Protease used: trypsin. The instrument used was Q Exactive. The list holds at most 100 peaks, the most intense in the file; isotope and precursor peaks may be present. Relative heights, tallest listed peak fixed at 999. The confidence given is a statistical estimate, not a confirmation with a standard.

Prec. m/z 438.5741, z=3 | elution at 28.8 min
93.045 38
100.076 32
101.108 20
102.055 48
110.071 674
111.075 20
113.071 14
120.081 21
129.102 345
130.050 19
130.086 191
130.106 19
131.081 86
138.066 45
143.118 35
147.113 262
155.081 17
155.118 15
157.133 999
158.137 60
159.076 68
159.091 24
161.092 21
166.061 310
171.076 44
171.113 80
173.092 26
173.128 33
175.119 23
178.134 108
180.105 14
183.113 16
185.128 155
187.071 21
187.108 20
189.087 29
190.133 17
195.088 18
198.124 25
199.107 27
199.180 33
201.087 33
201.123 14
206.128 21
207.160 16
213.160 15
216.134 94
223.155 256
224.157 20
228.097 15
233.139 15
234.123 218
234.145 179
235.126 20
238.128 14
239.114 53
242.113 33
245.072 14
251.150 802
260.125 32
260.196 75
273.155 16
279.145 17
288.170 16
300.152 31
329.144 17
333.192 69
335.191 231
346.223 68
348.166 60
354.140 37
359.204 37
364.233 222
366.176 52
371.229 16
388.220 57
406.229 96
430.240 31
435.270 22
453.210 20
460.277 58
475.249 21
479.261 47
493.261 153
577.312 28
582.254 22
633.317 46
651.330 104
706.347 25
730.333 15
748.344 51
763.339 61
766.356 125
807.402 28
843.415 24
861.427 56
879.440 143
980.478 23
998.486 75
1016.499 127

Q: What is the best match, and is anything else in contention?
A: ALIHLDGTSATSK, high

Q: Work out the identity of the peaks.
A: 101.108 imm K; 110.071 imm H; 111.075 imm H iso1; 129.102 y1-H2O; 130.086 y1-NH3; 130.106 y1-H2O iso1; 131.081 int(GT-CO); 147.113 y1; 155.081 int(AT-H2O); 157.133 a2; 158.137 a2 iso1; 159.076 int(GT); 161.092 int(TS-CO); 171.076 int(TS-H2O); 173.092 int(AT); 185.128 b2; 189.087 int(TS); 216.134 y2-H2O; 223.155 int(IH-CO); 224.157 int(IH-CO) iso1; 234.145 y2; 238.128 y5-H2O²⁺; 242.113 int(TSA-H2O); 251.150 int(IH); 260.125 int(TSA); 335.191 y3; 364.233 int(LIH); 366.176 int(HLD); 388.220 y4-H2O; 406.229 y4; 435.270 b4; 475.249 y5-H2O; 479.261 int(IHLD); 493.261 y5; 633.317 y7-H2O; 651.330 y7; 748.344 y8-H2O; 766.356 y8; 861.427 y9-H2O; 879.440 y9; 998.486 y10-H2O; 1016.499 y10

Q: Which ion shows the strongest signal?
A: m/z 157.133 is due to a2, that is, the first 2 residues (AL), charge 1+, minus CO.